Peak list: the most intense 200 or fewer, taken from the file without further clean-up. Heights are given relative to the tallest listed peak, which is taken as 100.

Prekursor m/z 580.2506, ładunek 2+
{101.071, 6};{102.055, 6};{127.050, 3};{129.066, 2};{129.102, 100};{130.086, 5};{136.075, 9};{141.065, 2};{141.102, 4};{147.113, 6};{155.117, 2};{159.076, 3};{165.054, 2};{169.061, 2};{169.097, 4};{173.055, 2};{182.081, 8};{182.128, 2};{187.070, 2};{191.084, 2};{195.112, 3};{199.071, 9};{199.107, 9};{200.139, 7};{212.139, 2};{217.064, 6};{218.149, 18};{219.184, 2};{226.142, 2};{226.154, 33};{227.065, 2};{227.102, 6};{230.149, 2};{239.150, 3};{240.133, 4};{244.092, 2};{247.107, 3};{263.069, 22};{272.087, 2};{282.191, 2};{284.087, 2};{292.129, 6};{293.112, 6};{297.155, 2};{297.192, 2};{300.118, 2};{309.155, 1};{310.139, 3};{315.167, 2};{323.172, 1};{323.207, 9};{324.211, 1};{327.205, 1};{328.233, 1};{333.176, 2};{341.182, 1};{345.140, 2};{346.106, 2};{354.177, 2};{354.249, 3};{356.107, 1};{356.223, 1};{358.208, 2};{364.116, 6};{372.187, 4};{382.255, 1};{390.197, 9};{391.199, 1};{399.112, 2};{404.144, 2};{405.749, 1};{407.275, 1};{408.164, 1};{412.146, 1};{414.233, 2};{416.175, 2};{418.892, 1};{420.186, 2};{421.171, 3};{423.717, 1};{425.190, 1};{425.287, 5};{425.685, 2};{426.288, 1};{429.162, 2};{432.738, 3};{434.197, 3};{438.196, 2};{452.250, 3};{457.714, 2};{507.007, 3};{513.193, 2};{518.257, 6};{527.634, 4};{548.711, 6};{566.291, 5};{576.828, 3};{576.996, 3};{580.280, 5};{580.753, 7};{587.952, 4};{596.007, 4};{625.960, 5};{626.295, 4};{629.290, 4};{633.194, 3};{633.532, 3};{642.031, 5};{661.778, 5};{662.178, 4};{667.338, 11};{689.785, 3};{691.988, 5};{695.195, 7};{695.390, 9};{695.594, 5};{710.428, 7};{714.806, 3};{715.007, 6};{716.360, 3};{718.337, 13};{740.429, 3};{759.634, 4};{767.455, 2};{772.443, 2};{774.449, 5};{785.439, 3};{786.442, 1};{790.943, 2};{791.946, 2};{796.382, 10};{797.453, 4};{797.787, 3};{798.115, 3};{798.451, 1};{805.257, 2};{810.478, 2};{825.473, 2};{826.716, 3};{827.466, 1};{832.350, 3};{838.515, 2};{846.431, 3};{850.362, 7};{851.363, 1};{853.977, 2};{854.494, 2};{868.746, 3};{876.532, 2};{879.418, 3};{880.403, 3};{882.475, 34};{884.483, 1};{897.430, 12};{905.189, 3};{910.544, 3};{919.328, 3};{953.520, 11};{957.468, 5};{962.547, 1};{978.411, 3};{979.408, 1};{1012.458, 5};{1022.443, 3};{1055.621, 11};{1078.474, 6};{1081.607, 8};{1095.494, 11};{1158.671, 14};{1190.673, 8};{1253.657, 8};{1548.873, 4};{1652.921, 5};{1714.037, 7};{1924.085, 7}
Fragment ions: b2 = 263.069; y7 = 897.430; y5 = 667.338; y6 = 796.382; Imm-Y = 136.075; b2-CH4SO = 199.071; y1 = 182.081; b7 = 850.362; b3 = 364.116; Imm-E = 102.055; Imm-Q = 101.071; y2-NH3 = 293.112; y2-H2O = 292.129; y8 = 1012.458; y4 = 566.291; b8 = 978.411; b7-H2O = 832.350; y3-NH3 = 421.171; y2 = 310.139; y7-NH3 = 880.403; y7-H2O = 879.418; b3-H2O = 346.106; y3 = 438.196; b7^2+ = 425.685; b3-CH4SO = 300.118; y3-H2O = 420.186; b4-CH4SO = 429.162; b8 13C = 979.408; b7 13C = 851.363
Best hit: M[Oxidation]DTETKQQY
ID confidence: 0.99
Modifications: oxidation on M1
Elemental formula: C47H74N12O20S
Monoisotopic mass: 1158.4863 Da
Backbone bonds with an ion: 8 of 8
Protein match: Exportin-4 (XPO4, Q9C0E2)
Protein positions: 763-771
Order taken from the database: none

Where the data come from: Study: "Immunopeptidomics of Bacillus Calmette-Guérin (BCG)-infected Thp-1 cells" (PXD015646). Sample details: organism: Homo sapiens infected with Mycobacterium bovis BCG; strain: THP-1; material: macrophage-like cells (PMA-differentiated); treatment: infection with BCG-GFP; extract: HLA class I-bound peptides (W6/32 immunoprecipitation); fraction: pooled odd HPLC fractions. The spectra come from peptides that were not subjected to protease digestion. The experiment used Orbitrap Fusion Lumos as its mass spectrometer.